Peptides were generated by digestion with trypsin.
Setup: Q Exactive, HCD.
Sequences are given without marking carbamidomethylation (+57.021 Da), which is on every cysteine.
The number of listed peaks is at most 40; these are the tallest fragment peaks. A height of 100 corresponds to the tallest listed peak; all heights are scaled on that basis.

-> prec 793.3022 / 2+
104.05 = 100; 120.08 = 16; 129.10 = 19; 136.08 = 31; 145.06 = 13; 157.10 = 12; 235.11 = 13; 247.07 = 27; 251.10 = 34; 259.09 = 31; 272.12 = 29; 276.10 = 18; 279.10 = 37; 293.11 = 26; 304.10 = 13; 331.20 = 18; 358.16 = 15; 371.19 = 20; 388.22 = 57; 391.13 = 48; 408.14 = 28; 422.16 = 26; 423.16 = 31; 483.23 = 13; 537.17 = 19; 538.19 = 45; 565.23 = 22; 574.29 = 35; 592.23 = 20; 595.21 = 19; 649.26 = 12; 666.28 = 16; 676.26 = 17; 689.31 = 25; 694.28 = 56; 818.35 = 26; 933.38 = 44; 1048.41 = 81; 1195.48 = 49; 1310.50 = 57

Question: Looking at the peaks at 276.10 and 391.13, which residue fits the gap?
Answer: Observed difference: 115.03. Matching residue: aspartate (D). Residue mass: 115.03.

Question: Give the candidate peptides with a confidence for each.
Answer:
1) SGMDFDDEDGEGPSK (secure, 99%)

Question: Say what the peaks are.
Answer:
331.20 y3 +PSK
388.22 y4 +G
574.29 y6 +GE
689.31 y7 +D
818.35 y8 +E
933.38 y9 +D
1048.41 y10 +D
1195.48 y11 +F
1310.50 y12 +D
145.06 b2 +SG
276.10 b3 +M
391.13 b4 +D
129.10 y1-H2O
371.19 y4-NH3
247.07 int MD
304.10 int GMD
104.05 imm(M)
120.08 imm(F)

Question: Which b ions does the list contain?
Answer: b2, b3 and b4.

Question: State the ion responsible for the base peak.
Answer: The signal at m/z 104.05 corresponds to imm(M), namely the immonium ion of methionine.

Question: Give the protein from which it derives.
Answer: Aryl hydrocarbon receptor nuclear translocator 2 (ARNT2, Q9HBZ2, Homo sapiens), residues 48 to 62 (not unique: other genes encoding it, 25).

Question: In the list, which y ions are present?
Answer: y3, y4, y6, y7, y8, y9, y10, y11 and y12.